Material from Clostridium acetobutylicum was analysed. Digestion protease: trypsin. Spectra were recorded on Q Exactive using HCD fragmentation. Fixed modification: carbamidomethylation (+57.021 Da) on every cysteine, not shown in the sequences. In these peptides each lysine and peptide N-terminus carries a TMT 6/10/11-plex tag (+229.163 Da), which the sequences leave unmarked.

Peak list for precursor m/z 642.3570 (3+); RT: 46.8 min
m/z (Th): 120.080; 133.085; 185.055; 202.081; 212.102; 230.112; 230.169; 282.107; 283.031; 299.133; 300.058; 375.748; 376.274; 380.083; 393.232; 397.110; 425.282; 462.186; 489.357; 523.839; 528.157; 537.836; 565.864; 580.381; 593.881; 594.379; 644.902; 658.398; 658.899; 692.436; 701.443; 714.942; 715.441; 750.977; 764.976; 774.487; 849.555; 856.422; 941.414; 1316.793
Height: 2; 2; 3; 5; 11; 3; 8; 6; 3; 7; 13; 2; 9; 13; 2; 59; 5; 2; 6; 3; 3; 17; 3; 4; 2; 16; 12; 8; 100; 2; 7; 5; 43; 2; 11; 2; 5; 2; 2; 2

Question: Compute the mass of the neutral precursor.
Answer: It comes to 1924.049 Da, via (m/z − 1.00728) × 3.

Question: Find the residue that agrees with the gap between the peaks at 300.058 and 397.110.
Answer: Between the peaks lies a gap of 97.052, matching proline (P), for which the residue mass is 97.053.

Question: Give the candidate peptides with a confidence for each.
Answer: YKVPQLEIVPNS[Phospho] (0.99)

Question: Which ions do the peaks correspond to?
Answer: 300.058: y2; 397.110: y3; 393.232: b1; 375.748: b2(2+); 849.555: b3; 425.282: b3(2+); 537.836: b5(2+); 594.379: b6(2+); 1316.793: b7; 658.899: b7(2+); 715.441: b8(2+); 764.976: b9(2+); 202.081: y2-98; 283.031: y2-17; 299.133: y3-98; 380.083: y3-17; 212.102: int(PN); 230.169: tag ion

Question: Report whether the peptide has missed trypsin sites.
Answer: 1, located after K2.

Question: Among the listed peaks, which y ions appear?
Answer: y2 and y3.